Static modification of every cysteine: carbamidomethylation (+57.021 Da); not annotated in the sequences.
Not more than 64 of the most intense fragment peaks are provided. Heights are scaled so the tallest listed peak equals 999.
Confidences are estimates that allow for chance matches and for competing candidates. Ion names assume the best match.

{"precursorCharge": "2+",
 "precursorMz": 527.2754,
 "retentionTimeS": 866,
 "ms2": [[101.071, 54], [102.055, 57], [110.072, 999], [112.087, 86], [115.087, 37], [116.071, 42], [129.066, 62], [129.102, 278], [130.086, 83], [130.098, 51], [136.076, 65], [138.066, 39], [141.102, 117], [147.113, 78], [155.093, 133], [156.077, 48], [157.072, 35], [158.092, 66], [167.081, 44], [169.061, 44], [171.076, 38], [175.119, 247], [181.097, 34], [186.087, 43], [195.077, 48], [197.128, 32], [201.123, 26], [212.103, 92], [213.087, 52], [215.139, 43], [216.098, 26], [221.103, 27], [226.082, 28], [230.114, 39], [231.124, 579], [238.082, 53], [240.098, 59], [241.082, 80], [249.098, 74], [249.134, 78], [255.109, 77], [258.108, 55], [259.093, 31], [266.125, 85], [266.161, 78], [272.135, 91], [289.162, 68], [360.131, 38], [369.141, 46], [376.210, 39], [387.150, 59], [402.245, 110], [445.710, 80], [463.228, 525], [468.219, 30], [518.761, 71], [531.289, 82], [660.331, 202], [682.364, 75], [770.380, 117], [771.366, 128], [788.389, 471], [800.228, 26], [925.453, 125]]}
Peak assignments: 101.071 -> imm. Q, 102.055 -> imm. E, 110.072 -> imm. H, 112.087 -> imm. R-NH3, 158.092 -> y1-NH3, 175.119 -> y1, 230.114 -> int QE-CO, 240.098 -> int QE-H2O, 241.082 -> int EE-H2O, 249.134 -> b2-NH3, 258.108 -> int QE, 259.093 -> int EE, 266.125 -> int HQ, 266.161 -> b2, 272.135 -> y2-NH3, 289.162 -> y2, 369.141 -> int QEE-H2O, 376.210 -> b3-H2O, 387.150 -> int QEE, 402.245 -> y3, 463.228 -> y7 2+, 518.761 -> precursor-NH3 2+, 531.289 -> y4, 660.331 -> y5, 770.380 -> y6-H2O, 771.366 -> y6-NH3, 788.389 -> y6, 925.453 -> y7
Proposed sequence: KHQEEINR
Assignment confidence: 0.99
Competing matches: nothing close
PTMs: none; Molecular formula: C43H72N16O15; Theoretical neutral mass: 1052.5363 Da; Error: -0.1 ppm; Intensity explained: 61%; Bonds covered: 7 of 7; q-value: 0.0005

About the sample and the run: The sample was prepared from Brugia malayi. Recorded for this sample: material: microfilariae; time: microfilariae; treatment: PNGase F deglycosylation in 18O water; extract: total tryptic peptides (no enrichment). The peptides come from proteins digested with trypsin. The mass spectrometer used was Q Exactive, with HCD as the fragmentation method.